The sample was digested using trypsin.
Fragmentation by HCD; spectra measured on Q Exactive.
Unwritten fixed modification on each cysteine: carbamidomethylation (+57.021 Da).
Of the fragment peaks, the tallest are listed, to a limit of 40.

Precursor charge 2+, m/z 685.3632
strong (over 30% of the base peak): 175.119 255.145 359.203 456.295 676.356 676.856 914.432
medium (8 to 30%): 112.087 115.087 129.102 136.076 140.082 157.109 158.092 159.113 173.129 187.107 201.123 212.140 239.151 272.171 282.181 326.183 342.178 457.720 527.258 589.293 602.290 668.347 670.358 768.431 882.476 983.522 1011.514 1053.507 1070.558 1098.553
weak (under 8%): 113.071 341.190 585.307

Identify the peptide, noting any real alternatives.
{"LSVRPSQGGESPR": "99%"}

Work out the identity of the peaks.
914.432 [y9]; 676.856 [prec-NH3^2]; 255.145 [y2-NH3]; 359.203 [y3]; 676.356 [prec-H2O^2]; 175.119 [y1]; 456.295 [b4]; 201.123 [b2]; 1011.514 [b10]; 272.171 [y2]; 1098.553 [b11]; 457.720 [y9^2]; 602.290 [y6]; 983.522 [a10]; 527.258 [y5-H2O]; 112.087 [imm R-NH3]; 157.109 [y1-H2O]; 282.181 [b3-H2O]; 1053.507 [y10-NH3]; 158.092 [y1-NH3]; 159.113 [internal SV-CO]; 342.178 [y3-NH3]; 173.129 [a2]; 1070.558 [a11]; 187.107 [internal SV]; 768.431 [b7]; 589.293 [b12-H2O^2]; 882.476 [b9]; 585.307 [y11^2]; 341.190 [y3-H2O]

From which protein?
Fibronectin (LOC106593628, A0ABM3D587), residues 1125 to 1137; it is shared, with other genes numbering 1.

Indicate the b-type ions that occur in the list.
b2, b4, b7, b9, b10 and b11.

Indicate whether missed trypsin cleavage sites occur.
Missed cleavages: none.

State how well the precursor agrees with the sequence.
A theoretical m/z of 685.3628 puts the error at +0.6 ppm.